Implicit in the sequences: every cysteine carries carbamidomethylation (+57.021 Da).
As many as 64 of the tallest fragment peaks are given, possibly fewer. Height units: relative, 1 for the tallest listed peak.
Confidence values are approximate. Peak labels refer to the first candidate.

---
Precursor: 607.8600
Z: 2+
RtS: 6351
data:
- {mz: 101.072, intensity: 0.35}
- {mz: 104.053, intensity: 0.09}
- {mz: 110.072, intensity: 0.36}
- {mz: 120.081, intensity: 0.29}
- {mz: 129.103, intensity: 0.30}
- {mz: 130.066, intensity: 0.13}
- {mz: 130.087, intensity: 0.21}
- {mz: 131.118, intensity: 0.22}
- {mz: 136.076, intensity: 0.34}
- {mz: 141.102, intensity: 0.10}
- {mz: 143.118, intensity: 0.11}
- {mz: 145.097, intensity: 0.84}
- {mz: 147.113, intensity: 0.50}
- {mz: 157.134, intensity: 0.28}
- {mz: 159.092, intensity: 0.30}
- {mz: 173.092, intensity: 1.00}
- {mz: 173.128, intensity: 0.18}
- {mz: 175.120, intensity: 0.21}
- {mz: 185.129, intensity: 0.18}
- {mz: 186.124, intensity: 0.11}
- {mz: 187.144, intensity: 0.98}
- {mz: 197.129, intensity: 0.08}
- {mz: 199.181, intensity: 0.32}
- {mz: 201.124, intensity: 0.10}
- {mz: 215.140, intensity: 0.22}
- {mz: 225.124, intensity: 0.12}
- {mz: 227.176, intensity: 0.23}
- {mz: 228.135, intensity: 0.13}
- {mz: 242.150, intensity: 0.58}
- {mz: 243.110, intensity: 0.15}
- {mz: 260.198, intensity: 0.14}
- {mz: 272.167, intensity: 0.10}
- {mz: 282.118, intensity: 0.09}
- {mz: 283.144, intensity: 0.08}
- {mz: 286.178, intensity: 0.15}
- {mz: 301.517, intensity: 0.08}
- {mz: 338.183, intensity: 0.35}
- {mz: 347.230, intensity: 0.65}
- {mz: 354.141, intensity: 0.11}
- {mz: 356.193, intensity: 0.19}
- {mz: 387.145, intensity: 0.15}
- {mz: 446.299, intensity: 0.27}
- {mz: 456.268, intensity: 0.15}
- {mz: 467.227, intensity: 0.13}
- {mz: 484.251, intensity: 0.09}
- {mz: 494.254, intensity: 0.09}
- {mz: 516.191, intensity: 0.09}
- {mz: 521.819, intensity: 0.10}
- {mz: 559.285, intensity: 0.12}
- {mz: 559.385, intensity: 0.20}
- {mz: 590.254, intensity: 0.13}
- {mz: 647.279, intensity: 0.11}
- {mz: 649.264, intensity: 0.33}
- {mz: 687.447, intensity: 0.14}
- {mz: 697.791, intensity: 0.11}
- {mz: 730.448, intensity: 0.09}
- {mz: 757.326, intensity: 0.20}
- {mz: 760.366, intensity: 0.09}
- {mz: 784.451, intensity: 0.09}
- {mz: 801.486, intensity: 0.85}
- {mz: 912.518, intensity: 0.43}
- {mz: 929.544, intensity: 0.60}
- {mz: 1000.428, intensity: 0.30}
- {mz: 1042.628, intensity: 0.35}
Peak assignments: Imm-Q 101.072; y1-H2O 129.103; y1-NH3 130.087; a2 145.097; y1 147.113; internal AL-CO 157.134; b2 173.092; internal SL-CO 173.128; internal AL 185.129; internal SL 201.124; internal LQ 242.150; internal QN 243.110; y2 260.198; b3 286.178; y3 347.230; internal LQN 356.193; y4 446.299; y8-H2O++ 456.268; internal LQNQ 484.251; y9++ 521.819; y5 559.385; y6 687.447; y7 801.486; y8-NH3 912.518; y8 929.544; y9 1042.628
ID: TALQNQLVSLK
Estimated probability: 99%
Chemical formula: C53H95N15O17; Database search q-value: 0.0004; Species: Gallus gallus; Residues whose order the peaks leave open: T1-A2

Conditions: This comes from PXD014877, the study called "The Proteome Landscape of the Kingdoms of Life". Conditions of this sample: organism: Gallus gallus; fraction: high-pH fraction 7. Protein digestion was performed with trypsin. The measurements used Q Exactive as the mass spectrometer and HCD for fragmentation.